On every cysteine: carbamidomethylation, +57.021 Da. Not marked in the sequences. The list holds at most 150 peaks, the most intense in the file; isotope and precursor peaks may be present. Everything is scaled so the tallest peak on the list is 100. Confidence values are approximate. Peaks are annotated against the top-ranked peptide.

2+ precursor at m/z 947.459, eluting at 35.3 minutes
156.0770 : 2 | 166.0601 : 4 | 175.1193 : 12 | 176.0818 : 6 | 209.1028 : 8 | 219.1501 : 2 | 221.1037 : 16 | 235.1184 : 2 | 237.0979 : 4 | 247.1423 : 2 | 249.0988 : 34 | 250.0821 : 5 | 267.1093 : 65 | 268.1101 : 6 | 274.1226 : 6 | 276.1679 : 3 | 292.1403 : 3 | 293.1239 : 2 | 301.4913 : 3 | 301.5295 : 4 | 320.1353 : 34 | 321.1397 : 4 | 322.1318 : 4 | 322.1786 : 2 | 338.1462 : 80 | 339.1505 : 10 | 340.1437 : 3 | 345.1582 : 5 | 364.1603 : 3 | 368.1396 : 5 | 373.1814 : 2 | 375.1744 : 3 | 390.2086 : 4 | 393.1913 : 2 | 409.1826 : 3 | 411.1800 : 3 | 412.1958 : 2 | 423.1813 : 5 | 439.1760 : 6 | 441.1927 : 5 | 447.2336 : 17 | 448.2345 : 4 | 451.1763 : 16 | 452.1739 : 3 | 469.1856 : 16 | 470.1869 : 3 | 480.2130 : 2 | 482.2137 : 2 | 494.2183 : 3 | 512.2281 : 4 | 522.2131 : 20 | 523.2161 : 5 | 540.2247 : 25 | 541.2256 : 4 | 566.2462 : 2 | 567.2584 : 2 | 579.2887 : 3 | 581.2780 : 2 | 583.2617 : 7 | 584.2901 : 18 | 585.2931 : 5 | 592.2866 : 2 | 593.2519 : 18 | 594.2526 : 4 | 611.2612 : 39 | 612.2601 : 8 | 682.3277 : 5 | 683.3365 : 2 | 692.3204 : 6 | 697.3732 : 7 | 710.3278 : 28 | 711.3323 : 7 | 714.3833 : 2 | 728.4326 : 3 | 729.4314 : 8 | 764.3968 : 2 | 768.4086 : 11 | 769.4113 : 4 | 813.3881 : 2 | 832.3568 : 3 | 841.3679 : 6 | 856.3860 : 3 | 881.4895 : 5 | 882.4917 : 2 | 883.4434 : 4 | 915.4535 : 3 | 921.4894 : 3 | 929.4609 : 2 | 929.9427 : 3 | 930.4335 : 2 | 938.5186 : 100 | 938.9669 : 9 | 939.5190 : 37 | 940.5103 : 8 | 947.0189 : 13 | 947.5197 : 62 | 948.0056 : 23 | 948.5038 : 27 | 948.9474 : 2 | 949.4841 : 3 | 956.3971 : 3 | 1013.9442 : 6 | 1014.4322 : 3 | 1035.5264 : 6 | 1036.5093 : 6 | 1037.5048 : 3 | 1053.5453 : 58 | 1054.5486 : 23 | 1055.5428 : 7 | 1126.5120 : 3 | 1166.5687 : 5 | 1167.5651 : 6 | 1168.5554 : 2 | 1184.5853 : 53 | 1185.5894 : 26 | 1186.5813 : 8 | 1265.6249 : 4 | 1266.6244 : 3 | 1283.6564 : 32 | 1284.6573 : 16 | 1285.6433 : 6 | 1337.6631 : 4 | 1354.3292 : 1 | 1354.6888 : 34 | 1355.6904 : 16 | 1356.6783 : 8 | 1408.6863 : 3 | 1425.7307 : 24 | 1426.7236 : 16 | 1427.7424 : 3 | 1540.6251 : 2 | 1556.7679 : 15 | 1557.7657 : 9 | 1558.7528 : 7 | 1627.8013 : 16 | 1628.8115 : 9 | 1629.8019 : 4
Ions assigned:
175.1193 y1
209.1028 int. HA
249.0988 b2-H2O
267.1093 b2
268.1101 b2 isotope
274.1226 int. AMA
276.1679 y2
320.1353 b3-H2O
321.1397 b3-H2O isotope
338.1462 b3
339.1505 b3 isotope
340.1437 int. HAM
345.1582 int. AMAA
373.1814 y3-NH3
390.2086 y3
411.1800 int. HAMA
441.1927 a4
447.2336 y4
448.2345 y4 isotope
451.1763 b4-H2O
469.1856 b4
470.1869 b4 isotope
512.2281 a5
522.2131 b5-H2O
523.2161 b5-H2O isotope
540.2247 b5
541.2256 b5 isotope
567.2584 y5-NH3
584.2901 y5
585.2931 y5 isotope
593.2519 b6-H2O
594.2526 b6-H2O isotope
611.2612 b6
612.2601 b6 isotope
692.3204 b7-H2O
697.3732 y6
710.3278 b7
711.3323 b7 isotope
768.4086 y7
769.4113 y7 isotope
841.3679 b8
881.4895 y8
882.4917 y8 isotope
921.4894 y9-NH3
938.5186 y9
939.5190 y9 isotope
956.3971 b9
1035.5264 y10-H2O
1036.5093 y10-NH3
1037.5048 y10-NH3 isotope
1053.5453 y10
1054.5486 y10 isotope
1055.5428 y10 2nd isotope
1126.5120 b11
1166.5687 y11-H2O
1167.5651 y11-NH3
1184.5853 y11
1185.5894 y11 isotope
1283.6564 y12
1284.6573 y12 isotope
1337.6631 y13-NH3
1354.6888 y13
1355.6904 y13 isotope
1408.6863 y14-NH3
1425.7307 y14
1426.7236 y14 isotope
1556.7679 y15
1557.7657 y15 isotope
1627.8013 y16
1628.8115 y16 isotope
1629.8019 y16 2nd isotope
Call: EHAMAAVMN[Deamidated]GIALHGNTR (99%)
Molecular formula: C78H128N26O25S2; Calculated monoisotopic mass: 1892.8985 Da; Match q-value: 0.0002; Protein: Transketolase (tkt, A0ABY6I696)

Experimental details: The sample analysed here came from Streptomyces peucetius subsp. caesius. Proteins were subjected to digestion with trypsin. The peptide ions were fragmented by HCD; the mass spectrometer was Q Exactive HF.